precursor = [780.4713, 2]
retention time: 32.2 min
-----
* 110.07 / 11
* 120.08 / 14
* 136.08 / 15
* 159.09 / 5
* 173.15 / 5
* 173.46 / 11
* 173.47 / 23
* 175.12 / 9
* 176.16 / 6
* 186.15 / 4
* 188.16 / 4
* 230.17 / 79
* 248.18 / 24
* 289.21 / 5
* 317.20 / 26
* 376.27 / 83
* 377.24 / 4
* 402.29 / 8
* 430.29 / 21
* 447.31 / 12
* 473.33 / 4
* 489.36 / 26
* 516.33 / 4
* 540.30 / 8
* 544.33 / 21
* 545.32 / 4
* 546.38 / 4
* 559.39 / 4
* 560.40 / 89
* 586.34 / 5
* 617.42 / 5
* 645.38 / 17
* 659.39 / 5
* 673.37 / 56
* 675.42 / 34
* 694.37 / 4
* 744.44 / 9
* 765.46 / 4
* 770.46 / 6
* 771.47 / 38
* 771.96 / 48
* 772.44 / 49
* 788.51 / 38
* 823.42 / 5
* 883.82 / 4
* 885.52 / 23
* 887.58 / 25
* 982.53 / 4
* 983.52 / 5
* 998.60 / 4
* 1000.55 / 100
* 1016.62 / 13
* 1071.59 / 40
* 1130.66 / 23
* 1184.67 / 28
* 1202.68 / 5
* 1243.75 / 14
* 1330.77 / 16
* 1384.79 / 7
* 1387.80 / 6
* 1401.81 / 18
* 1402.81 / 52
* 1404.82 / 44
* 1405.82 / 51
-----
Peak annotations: 376.27: y1 | 489.36: y2 | 560.40: y3 | 675.42: y4 | 788.51: y5 | 887.58: y6 | 1016.62: y7 | 1130.66: y8 | 1243.75: y9 | 317.20: b1 | 430.29: b2 | 544.33: b3 | 673.37: b4 | 772.44: b5 | 885.52: b6 | 1000.55: b7 | 1071.59: b8 | 1184.67: b9 | 998.60: y7-18 | 982.53: b7-18 | 983.52: b7-17 | 289.21: a1 | 402.29: a2 | 516.33: a3 | 645.38: a4 | 744.44: a5 | 771.47: prec-18(2+) | 771.96: prec-17(2+) | 230.17: intact tag
Plausible peptides: {"(tmt)-SLNEVLDAIK(tmt)": "99%"}
Mods: a TMT 6/10/11-plex tag on the N-terminus and a TMT 6/10/11-plex tag on K10; Elemental formula: C64[13C]8H124N14[15N]2O21; Cleavages seen: 9 of 9; Protein's organism: Chaetomium thermophilum; Stretches of unproven order: none

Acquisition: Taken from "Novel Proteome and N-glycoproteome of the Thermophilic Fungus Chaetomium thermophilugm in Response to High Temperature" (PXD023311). The origin of the sample is Thermochaetoides thermophila. Sample details: strain: CGMCC 3.17990; material: mycelium; medium: CCM medium; time: 3 days growth; temperature: 30, 50 and 55 °C mixed in one TMT set; fraction: 9. Cleaved with trypsin. The measurements used Q Exactive Plus as the mass spectrometer and HCD for fragmentation.